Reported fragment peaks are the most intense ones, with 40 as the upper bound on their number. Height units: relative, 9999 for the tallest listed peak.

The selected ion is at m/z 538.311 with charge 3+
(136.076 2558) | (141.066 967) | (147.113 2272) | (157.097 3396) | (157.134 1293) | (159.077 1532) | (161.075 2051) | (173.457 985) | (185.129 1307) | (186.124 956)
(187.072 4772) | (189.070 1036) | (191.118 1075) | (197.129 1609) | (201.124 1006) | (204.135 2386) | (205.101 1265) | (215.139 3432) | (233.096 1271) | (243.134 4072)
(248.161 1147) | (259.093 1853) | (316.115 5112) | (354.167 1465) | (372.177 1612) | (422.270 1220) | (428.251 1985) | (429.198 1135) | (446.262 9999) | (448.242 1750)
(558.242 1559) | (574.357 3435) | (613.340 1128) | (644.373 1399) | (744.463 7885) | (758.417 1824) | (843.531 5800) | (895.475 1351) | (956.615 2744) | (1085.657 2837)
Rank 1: VGEEIEIVGIKPTTK (99%)
Matched intensity: 70%; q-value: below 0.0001; Organism: Fusobacterium nucleatum; Measured neutral mass: 1611.911 Da
Annotation: 147.11 y1 +K, 248.16 y2 +T, 446.26 y4 +PT, 574.36 y5 +K, 744.46 y7 +GI, 843.53 y8 +V, 422.27 y8(2+), 956.62 y9 +I, 1085.66 y10 +E, 157.10 b2 +VG, 428.25 y4-H2O, 159.08 GE-CO internal, 187.07 GE internal, 215.14 EI-CO internal, 243.13 EI internal, 259.09 EE internal, 316.12 GEE internal, 354.17 EEI-H2O internal, 372.18 EEI internal, 429.20 GEEI internal

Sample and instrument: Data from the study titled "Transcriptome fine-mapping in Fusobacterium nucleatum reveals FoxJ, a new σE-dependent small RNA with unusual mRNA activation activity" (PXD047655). Source species: Fusobacterium nucleatum subsp. nucleatum ATCC 23726. Experimental condition: strain: ATCC 23726; material: cells; genome: NZ_CP028109.1. Protease used: trypsin. Spectra were recorded on Orbitrap Fusion using HCD fragmentation.